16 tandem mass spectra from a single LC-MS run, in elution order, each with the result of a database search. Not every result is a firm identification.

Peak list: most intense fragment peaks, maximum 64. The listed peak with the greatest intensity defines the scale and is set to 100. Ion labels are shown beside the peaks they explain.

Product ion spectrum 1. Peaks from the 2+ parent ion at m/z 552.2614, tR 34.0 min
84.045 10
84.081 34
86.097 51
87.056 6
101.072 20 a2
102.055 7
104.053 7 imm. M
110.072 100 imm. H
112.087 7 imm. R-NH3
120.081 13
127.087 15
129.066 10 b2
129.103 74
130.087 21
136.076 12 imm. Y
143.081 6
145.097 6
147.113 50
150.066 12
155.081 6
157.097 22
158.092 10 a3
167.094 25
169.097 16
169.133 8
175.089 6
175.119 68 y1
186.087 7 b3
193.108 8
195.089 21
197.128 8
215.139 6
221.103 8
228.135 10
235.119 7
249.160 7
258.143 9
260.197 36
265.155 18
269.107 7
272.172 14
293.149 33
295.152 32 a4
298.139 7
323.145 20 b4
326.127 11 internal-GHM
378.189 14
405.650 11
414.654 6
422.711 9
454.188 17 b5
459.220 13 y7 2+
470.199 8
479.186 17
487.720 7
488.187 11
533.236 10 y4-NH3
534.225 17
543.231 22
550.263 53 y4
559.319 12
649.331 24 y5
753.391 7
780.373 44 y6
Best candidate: GAGHMVPYDR selected as M+1
Chance of being right: 0.99
Runners-up: none
Mods: none | Bond coverage: 6 of 9 | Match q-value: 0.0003 | Observed mass: 1102.508 Da (M+1 peak)

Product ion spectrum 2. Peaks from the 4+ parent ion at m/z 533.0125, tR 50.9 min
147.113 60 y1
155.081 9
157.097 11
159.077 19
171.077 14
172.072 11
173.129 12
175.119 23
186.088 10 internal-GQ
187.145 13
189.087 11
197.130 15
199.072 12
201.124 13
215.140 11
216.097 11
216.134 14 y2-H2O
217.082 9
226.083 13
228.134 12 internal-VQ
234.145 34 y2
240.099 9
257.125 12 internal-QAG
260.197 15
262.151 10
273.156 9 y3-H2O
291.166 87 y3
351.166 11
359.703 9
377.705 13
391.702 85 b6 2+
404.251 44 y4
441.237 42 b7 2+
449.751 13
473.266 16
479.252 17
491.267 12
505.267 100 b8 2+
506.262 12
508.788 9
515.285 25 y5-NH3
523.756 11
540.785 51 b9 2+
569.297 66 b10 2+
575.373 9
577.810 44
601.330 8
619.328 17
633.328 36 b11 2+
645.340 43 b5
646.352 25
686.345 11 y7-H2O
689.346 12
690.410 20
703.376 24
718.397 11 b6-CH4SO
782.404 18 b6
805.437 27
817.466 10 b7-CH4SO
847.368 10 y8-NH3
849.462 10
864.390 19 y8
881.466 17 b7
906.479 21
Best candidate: M[Oxidation]REIVHVQAGQC[Carbamidomethyl]GN[Deamidated]QIGSK
Chance of being right: 0.65
Runners-up: M[Oxidation]REIVHVQAGQC[Carbamidomethyl]GNQ[Deamidated]IGSK (0.15); M[Oxidation]REIVHVQAGQ[Deamidated]C[Carbamidomethyl]GNQIGSK (0.10)
Same sequence; the site is what is uncertain.
Observed mass: 2128.021 Da

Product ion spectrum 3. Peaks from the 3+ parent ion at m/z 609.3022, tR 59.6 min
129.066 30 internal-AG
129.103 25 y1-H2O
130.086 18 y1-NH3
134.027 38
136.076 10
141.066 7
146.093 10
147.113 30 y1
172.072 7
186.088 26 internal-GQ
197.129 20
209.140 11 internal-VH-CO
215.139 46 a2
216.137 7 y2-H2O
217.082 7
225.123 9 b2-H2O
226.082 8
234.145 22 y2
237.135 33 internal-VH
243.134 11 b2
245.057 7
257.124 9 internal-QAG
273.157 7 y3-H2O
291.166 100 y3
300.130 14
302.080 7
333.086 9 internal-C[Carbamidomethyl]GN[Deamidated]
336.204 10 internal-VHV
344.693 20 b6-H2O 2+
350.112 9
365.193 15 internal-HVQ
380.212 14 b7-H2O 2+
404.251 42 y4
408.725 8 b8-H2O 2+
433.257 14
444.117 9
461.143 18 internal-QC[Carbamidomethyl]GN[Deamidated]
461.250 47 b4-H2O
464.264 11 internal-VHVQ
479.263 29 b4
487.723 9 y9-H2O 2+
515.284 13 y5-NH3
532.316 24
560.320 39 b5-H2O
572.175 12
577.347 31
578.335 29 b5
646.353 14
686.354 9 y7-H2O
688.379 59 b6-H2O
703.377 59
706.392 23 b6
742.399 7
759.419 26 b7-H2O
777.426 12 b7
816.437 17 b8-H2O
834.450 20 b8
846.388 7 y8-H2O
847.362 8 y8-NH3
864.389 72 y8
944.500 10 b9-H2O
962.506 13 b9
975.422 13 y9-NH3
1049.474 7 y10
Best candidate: EIVHVQAGQC[Carbamidomethyl]GN[Deamidated]QIGSK
Chance of being right: 0.90
Runners-up: none
Mods: carbamidomethylation on C10 and deamidation on N12 | Bond coverage: 11 of 16 | Observed mass: 1824.885 Da

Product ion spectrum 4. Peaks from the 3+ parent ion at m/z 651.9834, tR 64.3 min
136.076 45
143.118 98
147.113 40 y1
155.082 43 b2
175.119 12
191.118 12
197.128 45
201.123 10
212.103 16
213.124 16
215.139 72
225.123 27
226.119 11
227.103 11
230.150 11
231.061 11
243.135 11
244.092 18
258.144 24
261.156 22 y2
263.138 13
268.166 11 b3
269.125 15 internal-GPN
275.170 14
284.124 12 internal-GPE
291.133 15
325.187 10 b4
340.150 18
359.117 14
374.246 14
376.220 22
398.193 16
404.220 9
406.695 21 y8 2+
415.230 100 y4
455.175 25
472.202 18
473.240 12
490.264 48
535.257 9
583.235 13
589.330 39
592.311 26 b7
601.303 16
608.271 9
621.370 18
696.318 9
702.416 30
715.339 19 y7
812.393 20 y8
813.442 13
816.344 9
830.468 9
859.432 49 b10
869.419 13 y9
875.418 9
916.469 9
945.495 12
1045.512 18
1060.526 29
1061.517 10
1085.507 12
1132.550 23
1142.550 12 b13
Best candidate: GPLGPP[Oxidation]GPP[Oxidation]GPEGPNGEPGNK
Chance of being right: 0.65
Runners-up: none
Observed mass: 1952.928 Da

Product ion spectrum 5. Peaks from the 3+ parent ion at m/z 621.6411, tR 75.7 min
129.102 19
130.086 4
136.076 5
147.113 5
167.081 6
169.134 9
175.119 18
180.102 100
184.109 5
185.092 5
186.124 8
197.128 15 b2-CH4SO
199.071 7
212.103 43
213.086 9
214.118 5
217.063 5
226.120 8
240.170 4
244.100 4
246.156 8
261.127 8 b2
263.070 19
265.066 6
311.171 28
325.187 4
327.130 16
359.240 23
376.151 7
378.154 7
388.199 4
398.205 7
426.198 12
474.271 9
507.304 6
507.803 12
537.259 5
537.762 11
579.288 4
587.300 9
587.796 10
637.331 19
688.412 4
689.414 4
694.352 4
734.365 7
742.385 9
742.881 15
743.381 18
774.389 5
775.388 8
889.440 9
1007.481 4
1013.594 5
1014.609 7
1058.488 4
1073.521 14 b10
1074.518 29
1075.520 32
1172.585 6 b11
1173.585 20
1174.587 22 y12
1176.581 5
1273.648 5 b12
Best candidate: M[Oxidation]LVDDVGDVIVTNDGATI
Chance of being right: 0.40
Runners-up: none
Observed mass: 1861.901 Da

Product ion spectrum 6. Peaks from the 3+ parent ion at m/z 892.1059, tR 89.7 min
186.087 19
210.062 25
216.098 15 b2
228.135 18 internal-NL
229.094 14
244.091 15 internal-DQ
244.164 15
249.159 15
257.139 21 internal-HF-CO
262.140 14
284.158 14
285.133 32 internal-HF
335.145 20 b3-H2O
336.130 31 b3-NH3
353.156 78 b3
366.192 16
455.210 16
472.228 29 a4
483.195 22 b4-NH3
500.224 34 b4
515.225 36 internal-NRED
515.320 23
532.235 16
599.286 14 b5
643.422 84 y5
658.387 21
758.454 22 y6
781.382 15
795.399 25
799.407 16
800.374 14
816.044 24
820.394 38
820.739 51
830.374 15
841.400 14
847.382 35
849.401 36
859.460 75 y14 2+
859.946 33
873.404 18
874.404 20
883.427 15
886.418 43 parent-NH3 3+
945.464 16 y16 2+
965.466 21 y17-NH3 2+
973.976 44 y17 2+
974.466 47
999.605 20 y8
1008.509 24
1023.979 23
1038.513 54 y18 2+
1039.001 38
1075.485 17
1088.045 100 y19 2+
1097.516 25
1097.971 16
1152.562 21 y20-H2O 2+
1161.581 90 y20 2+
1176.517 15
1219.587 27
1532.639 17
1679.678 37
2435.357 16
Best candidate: TNHFVEGGDFGNREDQIN[Deamidated]NLLRK
Chance of being right: 0.85
Runners-up: none
Mods: deamidation on N18 | Bond coverage: 10 of 22 | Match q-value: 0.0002 | Observed mass: 2673.296 Da

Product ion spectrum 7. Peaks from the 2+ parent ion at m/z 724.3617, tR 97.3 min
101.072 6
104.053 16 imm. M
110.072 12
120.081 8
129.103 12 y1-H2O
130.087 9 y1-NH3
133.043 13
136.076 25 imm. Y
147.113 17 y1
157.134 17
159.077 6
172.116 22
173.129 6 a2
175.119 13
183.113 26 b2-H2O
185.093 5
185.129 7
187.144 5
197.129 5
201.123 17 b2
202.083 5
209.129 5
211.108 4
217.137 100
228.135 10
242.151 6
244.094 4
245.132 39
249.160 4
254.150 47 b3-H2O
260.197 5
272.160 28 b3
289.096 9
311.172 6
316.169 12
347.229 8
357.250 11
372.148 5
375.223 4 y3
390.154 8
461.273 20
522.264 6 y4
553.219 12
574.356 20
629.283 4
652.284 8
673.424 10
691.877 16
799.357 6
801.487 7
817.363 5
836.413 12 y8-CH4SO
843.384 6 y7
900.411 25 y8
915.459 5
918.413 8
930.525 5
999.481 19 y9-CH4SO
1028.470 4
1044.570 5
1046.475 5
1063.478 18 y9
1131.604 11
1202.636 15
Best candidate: LSAIYGGTYM[Oxidation]LDK
Chance of being right: 0.99
Runners-up: none
Mods: oxidation on M10 | Bond coverage: 8 of 12 | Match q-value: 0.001 | Observed mass: 1446.709 Da

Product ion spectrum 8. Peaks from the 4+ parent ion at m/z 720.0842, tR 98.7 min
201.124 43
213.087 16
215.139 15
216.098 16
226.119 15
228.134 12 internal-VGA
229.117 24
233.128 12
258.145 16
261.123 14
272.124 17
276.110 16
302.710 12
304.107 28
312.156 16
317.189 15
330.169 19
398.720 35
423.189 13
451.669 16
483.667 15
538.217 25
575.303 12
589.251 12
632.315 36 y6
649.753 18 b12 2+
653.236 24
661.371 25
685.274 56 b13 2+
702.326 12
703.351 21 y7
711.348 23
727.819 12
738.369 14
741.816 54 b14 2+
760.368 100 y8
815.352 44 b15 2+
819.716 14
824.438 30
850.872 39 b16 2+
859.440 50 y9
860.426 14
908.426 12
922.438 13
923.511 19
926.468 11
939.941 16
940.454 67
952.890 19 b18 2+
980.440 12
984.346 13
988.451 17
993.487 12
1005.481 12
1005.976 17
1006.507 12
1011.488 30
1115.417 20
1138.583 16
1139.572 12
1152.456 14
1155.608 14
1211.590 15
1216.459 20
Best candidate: FSHDSDADTAHNAIFAM[Oxidation]GLVGAGTNNAR selected as M+1
Chance of being right: 0.90
Runners-up: none
Mods: oxidation on M17 | Bond coverage: 10 of 27 | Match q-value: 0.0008 | Observed mass: 2876.308 Da (M+1 peak)

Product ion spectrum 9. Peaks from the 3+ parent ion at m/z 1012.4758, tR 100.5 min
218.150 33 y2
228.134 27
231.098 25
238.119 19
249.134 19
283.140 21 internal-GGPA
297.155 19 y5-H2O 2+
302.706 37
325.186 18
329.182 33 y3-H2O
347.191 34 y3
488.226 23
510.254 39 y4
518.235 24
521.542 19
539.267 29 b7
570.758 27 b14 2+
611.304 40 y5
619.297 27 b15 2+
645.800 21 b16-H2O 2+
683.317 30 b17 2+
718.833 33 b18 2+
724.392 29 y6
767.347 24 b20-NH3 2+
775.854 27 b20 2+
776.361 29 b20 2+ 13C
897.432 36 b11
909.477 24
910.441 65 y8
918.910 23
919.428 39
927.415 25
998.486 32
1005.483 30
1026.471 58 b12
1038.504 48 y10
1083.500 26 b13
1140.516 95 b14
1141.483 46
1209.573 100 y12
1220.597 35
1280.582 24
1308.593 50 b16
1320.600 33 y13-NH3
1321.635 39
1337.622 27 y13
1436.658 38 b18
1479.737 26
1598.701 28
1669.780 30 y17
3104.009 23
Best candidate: GRGGPGGPGGFEGGPAGAGGFQGNGAGELTYEAK selected as M+1
Chance of being right: 0.99
Runners-up: none
Mods: none | Bond coverage: 19 of 33 | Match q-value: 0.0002 | Observed mass: 3034.406 Da (M+1 peak)

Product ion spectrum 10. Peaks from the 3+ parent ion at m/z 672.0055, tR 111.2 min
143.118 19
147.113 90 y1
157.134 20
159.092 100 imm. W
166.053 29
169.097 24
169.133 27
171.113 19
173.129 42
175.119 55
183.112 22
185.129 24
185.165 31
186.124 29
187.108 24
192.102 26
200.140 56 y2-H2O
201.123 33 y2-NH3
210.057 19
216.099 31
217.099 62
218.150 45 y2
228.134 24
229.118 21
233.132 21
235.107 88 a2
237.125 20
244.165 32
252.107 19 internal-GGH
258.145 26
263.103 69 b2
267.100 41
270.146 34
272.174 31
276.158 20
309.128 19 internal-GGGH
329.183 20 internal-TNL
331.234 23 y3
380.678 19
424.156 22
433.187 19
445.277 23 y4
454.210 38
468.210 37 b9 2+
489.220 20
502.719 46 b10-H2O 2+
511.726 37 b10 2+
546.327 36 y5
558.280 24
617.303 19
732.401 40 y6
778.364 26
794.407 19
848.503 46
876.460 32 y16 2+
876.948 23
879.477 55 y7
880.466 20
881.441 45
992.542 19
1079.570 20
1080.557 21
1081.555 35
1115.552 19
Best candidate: FN[Deamidated]GGGHINHSIFWTNLAK
Chance of being right: 0.98
Runners-up: none
Mods: deamidation on N2 | Bond coverage: 10 of 17 | Observed mass: 2012.995 Da

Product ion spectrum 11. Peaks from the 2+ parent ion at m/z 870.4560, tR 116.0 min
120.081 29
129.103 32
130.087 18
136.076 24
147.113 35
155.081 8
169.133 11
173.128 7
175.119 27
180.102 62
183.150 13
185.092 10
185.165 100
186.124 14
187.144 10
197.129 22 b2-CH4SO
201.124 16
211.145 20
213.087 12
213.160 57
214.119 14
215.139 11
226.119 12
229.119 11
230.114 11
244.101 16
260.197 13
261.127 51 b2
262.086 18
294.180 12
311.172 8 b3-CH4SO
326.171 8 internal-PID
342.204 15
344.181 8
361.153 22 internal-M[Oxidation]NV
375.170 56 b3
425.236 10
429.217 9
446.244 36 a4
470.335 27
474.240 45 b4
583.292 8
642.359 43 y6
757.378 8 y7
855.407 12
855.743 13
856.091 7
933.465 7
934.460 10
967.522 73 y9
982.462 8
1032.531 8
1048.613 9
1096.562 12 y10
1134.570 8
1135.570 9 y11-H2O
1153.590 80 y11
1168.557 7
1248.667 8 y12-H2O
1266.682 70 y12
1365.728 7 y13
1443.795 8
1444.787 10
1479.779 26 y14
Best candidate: IM[Oxidation]NVIGEPIDERGPIA
Chance of being right: 0.99
Runners-up: none
Mods: oxidation on M2 | Bond coverage: 8 of 15 | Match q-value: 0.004 | Observed mass: 1738.897 Da

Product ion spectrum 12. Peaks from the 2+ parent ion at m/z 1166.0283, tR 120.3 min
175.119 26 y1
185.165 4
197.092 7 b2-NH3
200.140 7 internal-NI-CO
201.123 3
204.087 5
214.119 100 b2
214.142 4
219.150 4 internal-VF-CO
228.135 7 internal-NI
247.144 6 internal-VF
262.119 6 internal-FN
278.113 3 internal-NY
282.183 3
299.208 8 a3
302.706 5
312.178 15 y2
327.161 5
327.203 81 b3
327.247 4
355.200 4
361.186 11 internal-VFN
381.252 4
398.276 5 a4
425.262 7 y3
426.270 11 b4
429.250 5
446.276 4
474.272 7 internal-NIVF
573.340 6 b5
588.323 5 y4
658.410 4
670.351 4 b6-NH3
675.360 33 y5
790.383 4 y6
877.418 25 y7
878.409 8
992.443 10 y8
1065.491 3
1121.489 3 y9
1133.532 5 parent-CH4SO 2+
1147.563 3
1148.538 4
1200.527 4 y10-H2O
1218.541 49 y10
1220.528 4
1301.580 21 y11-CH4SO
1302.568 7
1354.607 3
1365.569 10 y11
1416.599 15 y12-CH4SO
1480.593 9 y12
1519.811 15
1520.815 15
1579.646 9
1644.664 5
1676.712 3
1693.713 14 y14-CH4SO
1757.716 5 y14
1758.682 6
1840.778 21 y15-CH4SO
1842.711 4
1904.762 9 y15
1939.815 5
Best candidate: VNIVFNYDM[Oxidation]PEDSDSYLHR selected as M+1
Chance of being right: 0.99
Runners-up: none
Mods: oxidation on M9 | Bond coverage: 16 of 18 | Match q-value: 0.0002 | Observed mass: 2330.042 Da (M+1 peak)

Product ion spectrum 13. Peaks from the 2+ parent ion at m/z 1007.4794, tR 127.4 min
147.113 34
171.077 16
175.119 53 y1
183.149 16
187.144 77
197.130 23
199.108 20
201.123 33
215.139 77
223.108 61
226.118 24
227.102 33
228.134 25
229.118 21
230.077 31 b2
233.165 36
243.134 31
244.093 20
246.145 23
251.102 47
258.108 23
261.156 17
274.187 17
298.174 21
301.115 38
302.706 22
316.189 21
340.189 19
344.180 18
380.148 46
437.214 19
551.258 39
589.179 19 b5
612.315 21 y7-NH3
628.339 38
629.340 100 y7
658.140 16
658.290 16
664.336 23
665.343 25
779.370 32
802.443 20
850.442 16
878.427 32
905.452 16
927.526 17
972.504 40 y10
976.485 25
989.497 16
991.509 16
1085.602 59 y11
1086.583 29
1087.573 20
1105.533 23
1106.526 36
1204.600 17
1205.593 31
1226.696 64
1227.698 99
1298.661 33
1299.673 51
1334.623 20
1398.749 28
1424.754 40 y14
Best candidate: NDDEDPEILETIPAAASGR selected as M+1
Chance of being right: 0.85
Runners-up: none
Mods: none | Bond coverage: 6 of 18 | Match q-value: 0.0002 | Observed mass: 2012.944 Da (M+1 peak)

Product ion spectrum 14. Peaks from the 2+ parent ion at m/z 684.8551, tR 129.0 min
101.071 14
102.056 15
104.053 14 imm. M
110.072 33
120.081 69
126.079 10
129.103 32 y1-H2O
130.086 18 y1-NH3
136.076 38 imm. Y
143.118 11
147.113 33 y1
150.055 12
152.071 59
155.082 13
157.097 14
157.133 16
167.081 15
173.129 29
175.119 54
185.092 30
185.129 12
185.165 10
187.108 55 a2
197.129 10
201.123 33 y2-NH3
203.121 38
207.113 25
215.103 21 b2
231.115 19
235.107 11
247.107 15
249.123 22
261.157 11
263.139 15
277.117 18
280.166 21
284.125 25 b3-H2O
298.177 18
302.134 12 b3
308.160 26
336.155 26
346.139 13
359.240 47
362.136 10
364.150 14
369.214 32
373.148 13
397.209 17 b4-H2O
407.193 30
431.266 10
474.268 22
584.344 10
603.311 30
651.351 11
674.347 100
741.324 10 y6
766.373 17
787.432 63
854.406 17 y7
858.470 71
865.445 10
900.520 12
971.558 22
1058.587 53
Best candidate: DVSLVLNYDMAK selected as M+1
Chance of being right: 0.70
Runners-up: none
Observed mass: 1367.696 Da (M+1 peak)

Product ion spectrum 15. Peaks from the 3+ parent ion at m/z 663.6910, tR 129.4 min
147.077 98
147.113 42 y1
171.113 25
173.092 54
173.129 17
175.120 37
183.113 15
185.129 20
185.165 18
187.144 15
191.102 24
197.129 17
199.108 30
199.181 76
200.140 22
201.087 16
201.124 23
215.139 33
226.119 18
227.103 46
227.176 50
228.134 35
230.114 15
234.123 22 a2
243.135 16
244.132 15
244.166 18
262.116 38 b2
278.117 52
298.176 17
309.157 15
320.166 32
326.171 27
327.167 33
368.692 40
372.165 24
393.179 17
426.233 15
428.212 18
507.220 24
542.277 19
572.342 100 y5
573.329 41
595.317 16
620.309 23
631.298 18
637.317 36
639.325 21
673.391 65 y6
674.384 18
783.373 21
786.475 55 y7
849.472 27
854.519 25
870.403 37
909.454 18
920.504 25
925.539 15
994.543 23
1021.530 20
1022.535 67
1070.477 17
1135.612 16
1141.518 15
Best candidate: FNSGVEANLGNVLTPTQVK selected as M+1
Chance of being right: 0.90
Runners-up: none
Mods: none | Bond coverage: 5 of 18 | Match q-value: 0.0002 | Observed mass: 1988.051 Da (M+1 peak)

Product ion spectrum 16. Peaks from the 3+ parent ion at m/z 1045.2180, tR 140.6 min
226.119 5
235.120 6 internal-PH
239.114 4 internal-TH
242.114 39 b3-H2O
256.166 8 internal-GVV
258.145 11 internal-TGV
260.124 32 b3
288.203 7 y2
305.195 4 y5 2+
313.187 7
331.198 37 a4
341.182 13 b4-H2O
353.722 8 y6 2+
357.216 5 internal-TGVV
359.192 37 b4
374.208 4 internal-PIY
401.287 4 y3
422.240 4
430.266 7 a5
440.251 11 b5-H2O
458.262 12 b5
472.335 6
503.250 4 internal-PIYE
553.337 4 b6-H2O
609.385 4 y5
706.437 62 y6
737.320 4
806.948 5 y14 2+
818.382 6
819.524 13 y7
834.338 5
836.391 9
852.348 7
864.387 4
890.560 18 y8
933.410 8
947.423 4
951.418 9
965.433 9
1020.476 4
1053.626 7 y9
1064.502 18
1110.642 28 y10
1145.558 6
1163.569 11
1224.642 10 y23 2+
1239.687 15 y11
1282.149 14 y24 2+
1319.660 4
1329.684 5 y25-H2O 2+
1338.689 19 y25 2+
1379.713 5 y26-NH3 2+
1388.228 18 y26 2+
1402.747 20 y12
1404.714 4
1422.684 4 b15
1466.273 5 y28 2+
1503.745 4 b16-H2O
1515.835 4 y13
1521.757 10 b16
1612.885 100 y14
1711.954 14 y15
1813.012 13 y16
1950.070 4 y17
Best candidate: TTGVVLDSGD[Dehydrated]GVTHTVPIYEGYALPHAILR
Chance of being right: 0.60
Runners-up: TTGVVLDSGDGVT[Dehydrated]HTVPIYEGYALPHAILR (0.15); TTGVVLDS[Dehydrated]GDGVTHTVPIYEGYALPHAILR (0.05)
Same sequence; the site is what is uncertain.
Observed mass: 3132.632 Da

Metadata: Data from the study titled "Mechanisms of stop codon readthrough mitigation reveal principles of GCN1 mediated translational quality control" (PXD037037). Species in the dataset: Caenorhabditis elegans and Homo sapiens. Digest: trypsin. Recorded with HCD fragmentation (instrument: Q Exactive HF).